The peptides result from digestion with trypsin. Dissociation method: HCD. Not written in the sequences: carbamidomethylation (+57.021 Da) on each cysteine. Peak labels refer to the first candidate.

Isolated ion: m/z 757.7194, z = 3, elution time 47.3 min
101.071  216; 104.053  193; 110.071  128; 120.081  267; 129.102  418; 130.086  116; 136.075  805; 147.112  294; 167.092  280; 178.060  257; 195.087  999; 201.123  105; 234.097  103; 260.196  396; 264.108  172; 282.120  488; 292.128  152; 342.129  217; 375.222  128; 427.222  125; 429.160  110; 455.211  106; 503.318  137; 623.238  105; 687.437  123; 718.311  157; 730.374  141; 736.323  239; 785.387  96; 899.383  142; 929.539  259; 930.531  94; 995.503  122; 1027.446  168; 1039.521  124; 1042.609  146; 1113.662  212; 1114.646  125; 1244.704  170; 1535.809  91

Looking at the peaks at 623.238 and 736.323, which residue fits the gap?
Observed 113.085, residue mass 113.084, matched to leucine or isoleucine (L/I).

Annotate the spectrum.
147.112 y1 | 260.196 y2 | 375.222 y3 | 503.318 y4 | 687.437 y6 | 929.539 y8 | 1042.609 y9 | 1113.662 y10 | 1244.704 y11 | 1535.809 y13 | 995.503 y17++ | 195.087 b2 | 282.120 b3 | 623.238 b6 | 736.323 b7 | 899.383 b8 | 1027.446 b9 | 129.102 y1-H2O | 130.086 y1-NH3 | 264.108 b3-H2O | 718.311 b7-H2O | 167.092 a2 | 292.128 int YQ | 342.129 int PED | 429.160 int SPED | 455.211 int PEDI | 101.071 imm(Q) | 104.053 imm(M) | 110.071 imm(H) | 136.075 imm(Y)

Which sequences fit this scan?
GHSPEDIYQMALNQALKDLK
Assignment confidence: 0.99
Other possibilities: none close